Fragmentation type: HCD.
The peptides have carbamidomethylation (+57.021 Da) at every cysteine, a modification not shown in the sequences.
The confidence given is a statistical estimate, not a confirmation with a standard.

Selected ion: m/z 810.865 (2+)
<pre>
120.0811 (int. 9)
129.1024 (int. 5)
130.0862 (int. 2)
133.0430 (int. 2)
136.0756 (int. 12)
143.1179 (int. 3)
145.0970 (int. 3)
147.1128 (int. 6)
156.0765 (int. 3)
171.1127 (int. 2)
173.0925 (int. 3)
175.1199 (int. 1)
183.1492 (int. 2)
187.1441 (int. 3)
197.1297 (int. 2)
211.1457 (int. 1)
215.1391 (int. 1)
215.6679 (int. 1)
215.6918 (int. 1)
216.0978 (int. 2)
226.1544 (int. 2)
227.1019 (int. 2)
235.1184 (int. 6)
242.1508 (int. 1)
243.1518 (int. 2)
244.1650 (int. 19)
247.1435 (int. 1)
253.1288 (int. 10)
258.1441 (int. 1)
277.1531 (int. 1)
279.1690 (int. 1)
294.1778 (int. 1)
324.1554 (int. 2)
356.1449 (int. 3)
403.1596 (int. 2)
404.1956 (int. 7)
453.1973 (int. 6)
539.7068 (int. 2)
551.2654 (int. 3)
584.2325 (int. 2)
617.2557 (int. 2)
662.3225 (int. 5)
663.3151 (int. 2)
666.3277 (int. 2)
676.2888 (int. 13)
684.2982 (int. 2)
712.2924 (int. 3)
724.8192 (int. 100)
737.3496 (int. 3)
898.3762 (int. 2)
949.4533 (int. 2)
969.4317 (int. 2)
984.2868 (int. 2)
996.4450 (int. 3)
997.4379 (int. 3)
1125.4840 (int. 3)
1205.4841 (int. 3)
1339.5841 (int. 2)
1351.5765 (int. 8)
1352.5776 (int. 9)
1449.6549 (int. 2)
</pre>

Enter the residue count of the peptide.
The peptide has 13 residues.

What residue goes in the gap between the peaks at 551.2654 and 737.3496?
A difference of 186.0842 is observed; it matches tryptophan (W), residue mass 186.0793.

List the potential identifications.
TAPPEEMQWFCPK (very strong)

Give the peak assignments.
{"120.08": "imm. F", "129.10": "y1-18", "130.09": "y1-17", "133.04": "imm. C(cam)", "145.10": "a2", "147.11": "y1", "173.09": "b2", "226.15": "y2-18", "227.10": "internal PE", "242.15": "a3", "244.17": "y2", "324.16": "internal PPE", "356.14": "internal PEE", "404.20": "y3", "453.20": "internal PPEE", "551.27": "y4", "676.29": "y10^2", "712.29": "internal PPEEMQ", "724.82": "y11^2", "737.35": "y5", "996.45": "y7", "1125.48": "y8", "1351.58": "y10", "1352.58": "y10+i"}

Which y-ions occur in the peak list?
y1, y2, y3, y4, y5, y7, y8, y10 and y11.

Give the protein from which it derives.
Transcription initiation factor TFIID subunit 3 (TAF3, Q5VWG9), residues 899 to 911.

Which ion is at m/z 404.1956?
m/z 404.1956 is due to y3, that is, the last 3 residues (CPK), charge 1+.

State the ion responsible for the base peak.
You are looking at y11^2 at m/z 724.8192, which corresponds to the last 11 residues (PPEEMQWFCPK), charge 2+.